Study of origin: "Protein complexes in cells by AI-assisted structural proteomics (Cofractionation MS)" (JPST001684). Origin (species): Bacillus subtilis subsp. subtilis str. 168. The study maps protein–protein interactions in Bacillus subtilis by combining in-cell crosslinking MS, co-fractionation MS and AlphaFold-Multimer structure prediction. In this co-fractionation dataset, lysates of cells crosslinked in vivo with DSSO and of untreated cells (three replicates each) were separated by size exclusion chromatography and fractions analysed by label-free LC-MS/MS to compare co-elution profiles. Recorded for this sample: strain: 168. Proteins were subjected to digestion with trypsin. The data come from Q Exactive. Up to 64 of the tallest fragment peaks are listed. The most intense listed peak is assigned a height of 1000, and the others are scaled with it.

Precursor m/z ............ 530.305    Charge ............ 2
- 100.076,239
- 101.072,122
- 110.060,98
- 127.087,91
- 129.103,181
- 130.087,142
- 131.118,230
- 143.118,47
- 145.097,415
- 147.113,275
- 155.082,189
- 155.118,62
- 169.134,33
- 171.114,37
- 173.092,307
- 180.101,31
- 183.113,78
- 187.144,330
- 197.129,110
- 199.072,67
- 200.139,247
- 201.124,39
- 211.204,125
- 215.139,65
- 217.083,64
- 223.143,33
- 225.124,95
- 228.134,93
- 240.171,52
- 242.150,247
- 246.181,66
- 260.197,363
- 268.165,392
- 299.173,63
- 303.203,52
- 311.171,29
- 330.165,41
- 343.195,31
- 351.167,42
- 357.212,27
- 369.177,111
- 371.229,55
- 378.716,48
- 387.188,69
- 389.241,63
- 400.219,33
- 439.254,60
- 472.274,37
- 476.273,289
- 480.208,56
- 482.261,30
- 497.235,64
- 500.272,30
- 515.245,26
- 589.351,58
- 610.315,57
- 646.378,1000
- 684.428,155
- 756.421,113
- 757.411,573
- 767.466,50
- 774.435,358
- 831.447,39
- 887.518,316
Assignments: 147.113 is y1, 260.197 is y2, 389.241 is y3, 476.273 is y4, 589.351 is y5, 646.378 is y6, 774.435 is y7, 887.518 is y8, 173.092 is b2, 129.103 is y1-18, 130.087 is y1-17, 371.229 is y3-18, 756.421 is y7-18, 757.411 is y7-17, 378.716 is y7-18^2, 155.082 is b2-18, 268.165 is b3-18, 145.097 is a2, 143.118 is GL-28 internal, 171.114 is GL internal, 183.113 is LS-18 internal, 187.144 is TL-28 internal, 197.129 is TL-18 internal, 199.072 is SE-18 internal, 201.124 is LS internal, 215.139 is TL internal, 217.083 is SE internal, 242.150 is LQ internal, 299.173 is LQG internal, 330.165 is LSE internal, 387.188 is GLSE internal, 400.219 is TLQG internal, 101.072 is immonium Q
What it could be: {"ATLQGLSELK": 0.99}
Modifications: none | Elemental formula: C46H82N12O16 | Calculated mass: 1058.5972 Da | Share of listed intensity explained: 73% | Backbone bonds with an ion: 8 of 9 | Precursor neutral mass: 1058.595 Da